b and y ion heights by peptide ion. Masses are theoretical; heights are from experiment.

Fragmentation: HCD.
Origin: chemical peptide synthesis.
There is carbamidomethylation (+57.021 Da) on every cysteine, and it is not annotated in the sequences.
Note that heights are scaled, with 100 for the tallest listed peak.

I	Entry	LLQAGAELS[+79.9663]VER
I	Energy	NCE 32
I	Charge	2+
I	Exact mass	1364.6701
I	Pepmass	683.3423
	175.119 : 55 <y1+>
	227.175 : 80 <b2+>
	304.162 : 30 <y2+>
	355.234 : 85 <b3+>
	403.230 : 21 <y3+>
	426.271 : 17 <b4+>
	442.200 : 12 <y7++>
	570.228 : 27 <y4+>
	626.800 : 10 <y11++>
	812.355 : 19 <y6+>
	883.392 : 24 <y7+>
	940.414 : 97 <y8+>
	1011.451 : 100 <y9+>

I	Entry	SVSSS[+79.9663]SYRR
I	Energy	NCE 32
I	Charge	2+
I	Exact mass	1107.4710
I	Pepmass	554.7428
	175.119 : 75 <y1+>
	187.108 : 100 <b2+>
	274.140 : 28 <b3+>
	291.161 : 31 <y4++>
	374.661 : 8 <y5++>
	461.693 : 53 <y7++>
	494.283 : 10 <y3+>
	511.227 : 13 <y8++>
	581.315 : 21 <y4+>
	748.314 : 11 <y5+>
	922.378 : 39 <y7+>
	934.367 : 9 <b8+>

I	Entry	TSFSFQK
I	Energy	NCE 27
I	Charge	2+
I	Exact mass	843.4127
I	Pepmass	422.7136
	147.113 : 9 <y1+>
	189.087 : 43 <b2+>
	275.171 : 11 <y2+>
	328.674 : 8 <y5++>
	372.190 : 2 <y6++>
	422.240 : 18 <y3+>
	509.272 : 50 <y4+>
	656.340 : 100 <y5+>
	743.372 : 45 <y6+>

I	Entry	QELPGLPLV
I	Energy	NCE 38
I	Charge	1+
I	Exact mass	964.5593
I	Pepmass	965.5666
	231.170 : 29 <y2+>
	258.108 : 100 <b2+>
	328.223 : 97 <y3+>
	371.193 : 61 <b3+>
	525.267 : 22 <b5+>
	595.381 : 10 <y6+>

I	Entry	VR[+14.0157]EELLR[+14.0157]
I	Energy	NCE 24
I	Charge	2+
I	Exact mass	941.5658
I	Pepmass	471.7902
	189.135 : 90 <y1+>
	270.192 : 3 <b2+>
	399.235 : 3 <b3+>
	415.303 : 27 <y3+>
	528.278 : 26 <b4+>
	544.345 : 13 <y4+>
	641.362 : 26 <b5+>
	673.388 : 44 <y5+>
	754.446 : 100 <b6+>

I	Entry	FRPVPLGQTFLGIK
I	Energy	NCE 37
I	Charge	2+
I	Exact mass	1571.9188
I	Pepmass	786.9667
	147.113 : 100 <y1+>
	260.197 : 29 <y2+>
	304.177 : 43 <b2+>
	317.218 : 66 <y3+>
	430.302 : 26 <y4+>
	448.261 : 24 <b8++>
	498.785 : 36 <b9++>
	500.298 : 48 <b4+>
	572.319 : 7 <b10++>
	577.371 : 8 <y5+>
	678.419 : 8 <y6+>
	710.435 : 31 <b6+>
	767.456 : 31 <b7+>
	863.499 : 7 <y8+>
	895.515 : 29 <b8+>
	996.562 : 42 <b9+>
	1073.635 : 24 <y10+>
	1143.631 : 48 <b10+>
	1256.715 : 14 <b11+>
	1269.757 : 16 <y12+>
	1313.736 : 80 <b12+>
	1426.821 : 5 <b13+>

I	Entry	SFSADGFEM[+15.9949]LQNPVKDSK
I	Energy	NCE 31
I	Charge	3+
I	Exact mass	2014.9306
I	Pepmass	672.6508
	147.113 : 18 <y1+>
	234.145 : 45 <y2+>
	235.108 : 64 <b2+>
	322.140 : 14 <b3+>
	349.172 : 23 <y3+>
	477.267 : 18 <y4+>
	588.308 : 14 <y10++>
	652.829 : 9 <y11++>
	673.388 : 84 <y6+>
	726.364 : 9 <y12++>
	754.874 : 36 <y13++>
	787.431 : 25 <y7+>
	812.388 : 41 <y14++>
	847.906 : 23 <y15++>
	891.422 : 100 <y16++>
	915.489 : 14 <y8+>
	1028.573 : 16 <y9+>
	1175.609 : 11 <y10+>
	1304.651 : 5 <y11+>

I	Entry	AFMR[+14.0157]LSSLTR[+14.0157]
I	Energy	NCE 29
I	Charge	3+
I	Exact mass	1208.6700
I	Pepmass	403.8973
	189.135 : 9 <y1+>
	219.113 : 3 <b2+>
	290.182 : 6 <y2+>
	430.769 : 6 <y7++>
	490.298 : 10 <y4+>
	496.289 : 100 <y8++>
	520.270 : 1 <b4+>
	569.824 : 42 <y9++>
	577.330 : 7 <y5+>
	690.414 : 7 <y6+>

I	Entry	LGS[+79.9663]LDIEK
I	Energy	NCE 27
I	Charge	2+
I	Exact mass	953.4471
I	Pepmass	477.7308
	147.113 : 50 <y1+>
	171.113 : 47 <b2+>
	276.155 : 35 <y2+>
	338.111 : 15 <b3+>
	389.239 : 36 <y3+>
	504.266 : 51 <y4+>
	566.222 : 16 <b5+>
	617.350 : 38 <y5+>
	784.349 : 46 <y6+>
	841.370 : 100 <y7+>

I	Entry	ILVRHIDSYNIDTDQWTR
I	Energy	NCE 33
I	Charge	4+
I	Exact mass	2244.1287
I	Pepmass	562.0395
	175.119 : 13 <y1+>
	227.175 : 7 <b2+>
	276.167 : 19 <y2+>
	295.656 : 1 <y4++>
	353.169 : 1 <y5++>
	366.748 : 1 <b6++>
	424.261 : 13 <b7++>
	462.246 : 39 <y3+>
	467.777 : 24 <b8++>
	482.345 : 4 <b4+>
	549.309 : 16 <b9++>
	590.305 : 39 <y4+>
	606.330 : 100 <b10++>
	619.404 : 11 <b5+>
	662.872 : 11 <b11++>
	705.331 : 25 <y5+>
	720.386 : 12 <b12++>
	732.488 : 9 <b6+>
	806.379 : 31 <y6+>
	828.423 : 3 <b14++>
	847.515 : 9 <b7+>
	921.406 : 17 <y7+>
	934.547 : 6 <b8+>
	985.492 : 5 <b16++>
	1097.610 : 6 <b9+>
	1211.653 : 7 <b10+>

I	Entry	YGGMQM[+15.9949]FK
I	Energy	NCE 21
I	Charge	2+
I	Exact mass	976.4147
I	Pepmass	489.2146
	147.113 : 11 <y1+>
	221.092 : 52 <b2+>
	278.114 : 19 <b3+>
	294.181 : 10 <y2+>
	379.172 : 9 <y6++>
	407.683 : 9 <y7++>
	409.154 : 6 <b4+>
	441.217 : 10 <y3+>
	537.213 : 3 <b5+>
	569.275 : 25 <y4+>
	684.248 : 4 <b6+>
	700.316 : 11 <y5+>
	757.337 : 73 <y6+>
	814.359 : 100 <y7+>
	831.316 : 5 <b7+>

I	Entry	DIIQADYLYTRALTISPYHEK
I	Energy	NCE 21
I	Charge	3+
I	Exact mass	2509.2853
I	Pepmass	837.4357
	229.118 : 57 <b2+>
	342.202 : 36 <b3+>
	470.261 : 14 <b4+>
	541.298 : 14 <b5+>
	673.330 : 14 <y5+>
	676.846 : 7 <b11++>
	712.364 : 21 <b12++>
	760.362 : 29 <y6+>
	768.906 : 7 <b13++>
	789.917 : 29 <y13++>
	819.430 : 21 <b14++>
	846.459 : 14 <y14++>
	873.446 : 14 <y7+>
	927.991 : 21 <y15++>
	932.472 : 7 <b8+>
	974.494 : 36 <y8+>
	985.505 : 57 <y16++>
	1021.023 : 100 <y17++>
	1085.052 : 100 <y18++>
	1141.594 : 43 <y19++>